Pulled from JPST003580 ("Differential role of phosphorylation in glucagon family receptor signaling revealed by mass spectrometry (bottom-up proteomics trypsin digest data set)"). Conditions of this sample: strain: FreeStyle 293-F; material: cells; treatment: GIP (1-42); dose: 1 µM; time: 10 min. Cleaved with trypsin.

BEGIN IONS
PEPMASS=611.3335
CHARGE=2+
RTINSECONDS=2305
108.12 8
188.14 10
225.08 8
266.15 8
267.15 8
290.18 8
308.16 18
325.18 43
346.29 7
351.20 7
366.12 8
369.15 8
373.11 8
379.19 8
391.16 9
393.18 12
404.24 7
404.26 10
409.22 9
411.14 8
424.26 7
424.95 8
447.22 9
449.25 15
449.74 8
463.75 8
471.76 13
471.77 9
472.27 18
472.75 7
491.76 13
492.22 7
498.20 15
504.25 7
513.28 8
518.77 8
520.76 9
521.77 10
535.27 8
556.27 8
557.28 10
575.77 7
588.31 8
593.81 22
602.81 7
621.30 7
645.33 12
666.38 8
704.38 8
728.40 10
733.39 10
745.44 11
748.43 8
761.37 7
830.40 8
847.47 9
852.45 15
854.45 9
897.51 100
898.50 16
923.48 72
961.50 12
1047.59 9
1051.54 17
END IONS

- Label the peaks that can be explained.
  404.26 y4, 666.38 y6, 852.45 y8, 923.48 y9, 1051.54 y10, 556.27 b5, 325.18 y6-NH3++, 409.22 b4-H2O, 602.81 prec-NH3++

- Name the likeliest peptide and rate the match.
  [+57.0215]-LQAGEYVSLGK
Assignment confidence: very likely

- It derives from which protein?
  Fatty acid CoA ligase Acsl3 (ACSL3, O95573), residues 586 to 596; number of other genes with the same peptide: 1.

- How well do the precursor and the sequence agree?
  Compared with the calculated m/z (611.3273), the error amounts to +10.1 ppm.

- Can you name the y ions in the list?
  y4, y6, y8, y9 and y10.

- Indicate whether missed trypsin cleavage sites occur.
  Missed sites: 0.